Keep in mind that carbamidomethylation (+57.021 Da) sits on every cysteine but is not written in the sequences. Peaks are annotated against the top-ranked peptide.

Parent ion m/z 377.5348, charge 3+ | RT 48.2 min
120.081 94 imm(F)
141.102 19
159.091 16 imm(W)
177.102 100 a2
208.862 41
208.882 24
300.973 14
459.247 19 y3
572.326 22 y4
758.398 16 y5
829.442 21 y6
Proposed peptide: GFPAWLFHR (0.99)
Modifications: none; Matched intensity: 75%; Backbone bonds with an ion: 4 of 8; From protein: NADH dehydrogenase (RAM_42040, A0A9R0UDH5); Location: 387-395; Neutral mass: 1129.583 Da; Stretches of unproven order: G1-P3, F7-R9

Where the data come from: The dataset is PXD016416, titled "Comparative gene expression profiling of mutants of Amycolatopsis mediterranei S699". Taxonomy: Amycolatopsis mediterranei S699. Conditions of this sample: material: cells. Proteolysis was carried out with trypsin. Acquired on Q Exactive.